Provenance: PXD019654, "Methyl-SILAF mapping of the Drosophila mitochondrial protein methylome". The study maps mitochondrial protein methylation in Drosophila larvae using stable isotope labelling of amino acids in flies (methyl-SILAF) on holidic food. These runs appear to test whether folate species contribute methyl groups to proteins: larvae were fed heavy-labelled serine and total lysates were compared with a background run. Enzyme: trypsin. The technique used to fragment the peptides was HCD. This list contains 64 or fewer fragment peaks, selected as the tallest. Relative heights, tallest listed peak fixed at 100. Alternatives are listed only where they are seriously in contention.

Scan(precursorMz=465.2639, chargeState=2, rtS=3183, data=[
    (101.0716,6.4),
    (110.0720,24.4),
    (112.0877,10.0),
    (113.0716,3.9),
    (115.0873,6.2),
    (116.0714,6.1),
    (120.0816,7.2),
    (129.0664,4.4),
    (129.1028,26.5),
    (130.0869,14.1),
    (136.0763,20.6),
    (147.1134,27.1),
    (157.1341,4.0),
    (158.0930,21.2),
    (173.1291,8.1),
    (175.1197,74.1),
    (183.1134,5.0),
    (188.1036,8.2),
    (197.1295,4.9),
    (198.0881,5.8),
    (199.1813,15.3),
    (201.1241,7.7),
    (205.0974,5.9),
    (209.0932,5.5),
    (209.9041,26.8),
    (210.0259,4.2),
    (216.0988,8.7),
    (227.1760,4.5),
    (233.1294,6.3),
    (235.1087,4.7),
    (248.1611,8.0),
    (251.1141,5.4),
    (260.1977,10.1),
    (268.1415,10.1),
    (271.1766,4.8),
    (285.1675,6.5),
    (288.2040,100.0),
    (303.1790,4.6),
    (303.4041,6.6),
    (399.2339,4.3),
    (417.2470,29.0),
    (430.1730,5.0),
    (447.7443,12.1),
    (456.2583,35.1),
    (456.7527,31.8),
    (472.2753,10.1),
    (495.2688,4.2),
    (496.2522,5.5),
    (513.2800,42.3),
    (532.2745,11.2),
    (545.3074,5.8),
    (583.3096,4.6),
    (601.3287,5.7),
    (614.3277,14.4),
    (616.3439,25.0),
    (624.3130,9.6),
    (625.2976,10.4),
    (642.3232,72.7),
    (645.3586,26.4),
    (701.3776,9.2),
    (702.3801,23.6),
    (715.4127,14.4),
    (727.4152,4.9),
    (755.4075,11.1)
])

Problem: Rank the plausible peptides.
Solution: QRLDEIR
Match confidence: 98%

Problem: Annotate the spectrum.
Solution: y1 = 175.12 | y2 = 288.20 | y3 = 417.25 | y4 = 532.27 | y5 = 645.36 | b2 = 285.17 | b4 = 513.28 | b5 = 642.32 | b6 = 755.41 | y1-NH3 = 158.09 | y2-NH3 = 271.18 | y3-H2O = 399.23 | b2-NH3 = 268.14 | b4-H2O = 495.27 | b4-NH3 = 496.25 | b5-H2O = 624.31 | b5-NH3 = 625.30 | a1 = 101.07 | a5 = 614.33 | a6 = 727.42 | precursor-H2O(2+) = 456.26 | precursor-NH3(2+) = 456.75 | immonium R-NH3 = 112.09